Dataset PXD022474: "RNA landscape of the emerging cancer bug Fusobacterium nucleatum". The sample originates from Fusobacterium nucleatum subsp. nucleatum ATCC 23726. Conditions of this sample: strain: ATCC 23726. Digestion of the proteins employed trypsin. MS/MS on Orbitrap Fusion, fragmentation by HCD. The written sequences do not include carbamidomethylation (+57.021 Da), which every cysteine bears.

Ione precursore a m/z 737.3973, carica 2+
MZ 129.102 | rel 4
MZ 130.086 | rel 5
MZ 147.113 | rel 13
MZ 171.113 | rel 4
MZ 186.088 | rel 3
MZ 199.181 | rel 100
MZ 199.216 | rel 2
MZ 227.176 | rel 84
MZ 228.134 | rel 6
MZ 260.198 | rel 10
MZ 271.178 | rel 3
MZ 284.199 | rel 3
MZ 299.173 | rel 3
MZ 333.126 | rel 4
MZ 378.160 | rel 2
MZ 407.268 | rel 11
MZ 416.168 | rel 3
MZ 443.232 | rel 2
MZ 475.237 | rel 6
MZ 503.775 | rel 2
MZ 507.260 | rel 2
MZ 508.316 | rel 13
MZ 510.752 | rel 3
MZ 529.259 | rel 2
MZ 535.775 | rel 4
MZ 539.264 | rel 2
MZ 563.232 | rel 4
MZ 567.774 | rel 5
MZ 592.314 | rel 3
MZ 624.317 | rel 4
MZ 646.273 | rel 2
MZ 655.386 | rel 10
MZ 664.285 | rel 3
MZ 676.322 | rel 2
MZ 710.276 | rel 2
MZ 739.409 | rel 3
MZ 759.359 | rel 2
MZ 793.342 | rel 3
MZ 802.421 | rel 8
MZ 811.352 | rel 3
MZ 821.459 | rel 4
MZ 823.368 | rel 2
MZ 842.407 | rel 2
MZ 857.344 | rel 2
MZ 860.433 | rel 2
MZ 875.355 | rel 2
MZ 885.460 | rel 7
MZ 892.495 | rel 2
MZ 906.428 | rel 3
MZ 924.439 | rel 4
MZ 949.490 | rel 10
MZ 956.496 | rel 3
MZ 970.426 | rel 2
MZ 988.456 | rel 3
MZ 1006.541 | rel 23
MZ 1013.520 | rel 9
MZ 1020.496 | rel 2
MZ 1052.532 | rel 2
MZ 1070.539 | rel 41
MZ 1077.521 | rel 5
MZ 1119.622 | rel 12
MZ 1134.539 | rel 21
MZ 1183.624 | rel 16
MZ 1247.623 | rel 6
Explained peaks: 129.10 -> y1-H2O; 130.09 -> y1-NH3; 147.11 -> y1; 171.11 -> int. IG; 186.09 -> int. GGA; 199.18 -> a2; 227.18 -> b2; 228.13 -> int. IGG; 260.20 -> y2; 284.20 -> int. LIG; 299.17 -> int. IGGA; 333.13 -> int. GGAM(+15.99); 407.27 -> y3; 443.23 -> y7-CH4SO++; 475.24 -> y7++; 507.26 -> y9-CH4SO++; 508.32 -> y4; 510.75 -> y8++; 535.78 -> y10-CH4SO++; 539.26 -> y9++; 567.77 -> y10++; 592.31 -> y11-CH4SO++; 624.32 -> y11++; 655.39 -> y5; 802.42 -> y6; 885.46 -> y7-CH4SO; 956.50 -> y8-CH4SO; 1013.52 -> y9-CH4SO; 1020.50 -> y8; 1070.54 -> y10-CH4SO; 1077.52 -> y9; 1134.54 -> y10; 1183.62 -> y11-CH4SO; 1247.62 -> y11
Likeliest peptide: ILIGGAM(+15.99)M(+15.99)FTFLK, very high, 99%
Modifications: oxidation on M7 and oxidation on M8 | Elemental formula: C69H112N14O17S2 | Error: +2.0 ppm | Bond coverage: 11 of 12 | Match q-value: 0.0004 | Source protein: Phosphoglycerate kinase (pgk, Q8RFN7) | Protein positions: 222-234 | Observed mass: 1472.780 Da | Stretches of unproven order: none